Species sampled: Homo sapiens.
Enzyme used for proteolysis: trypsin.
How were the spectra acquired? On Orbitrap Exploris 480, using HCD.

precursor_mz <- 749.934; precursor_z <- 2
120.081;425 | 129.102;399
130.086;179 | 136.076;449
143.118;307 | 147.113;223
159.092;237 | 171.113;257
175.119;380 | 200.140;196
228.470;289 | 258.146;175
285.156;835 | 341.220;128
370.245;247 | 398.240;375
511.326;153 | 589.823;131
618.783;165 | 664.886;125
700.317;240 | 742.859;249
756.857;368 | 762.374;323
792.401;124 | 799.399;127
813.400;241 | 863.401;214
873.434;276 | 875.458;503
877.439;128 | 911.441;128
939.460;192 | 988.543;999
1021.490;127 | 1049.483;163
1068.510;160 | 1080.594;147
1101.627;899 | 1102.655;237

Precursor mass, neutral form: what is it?
The expression (m/z − 1.00728) × 2 evaluates to 1497.853 Da.

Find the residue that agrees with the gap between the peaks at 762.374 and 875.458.
Taking the difference yields 113.084, in agreement with leucine or isoleucine (L/I), residue mass 113.084.

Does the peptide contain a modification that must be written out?
No, there is none to report.

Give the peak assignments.
- 147.113: y1 +K
- 762.374: y6
- 875.458: y7 +I
- 988.543: y8 +L
- 1101.627: y9 +I
- 664.886: y11++ +NI
- 171.113: b2 +GL
- 285.156: b3 +N
- 398.240: b4 +I
- 511.326: b5 +I
- 129.102: y1-H2O
- 130.086: y1-NH3
- 258.146: y2-H2O
- 143.118: a2
- 370.245: a4
- 341.220: internal LNI

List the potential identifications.
GLNIILISRNEEK 99%

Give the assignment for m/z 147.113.
Assignment for m/z 147.113: y1, i.e. the last residue (K), charge 1+.

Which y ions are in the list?
y1, y6, y7, y8, y9 and y11.

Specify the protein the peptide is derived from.
Inactive hydroxysteroid dehydrogenase-like protein 1 (HSDL1, Q3SXM5), residues 91 to 103.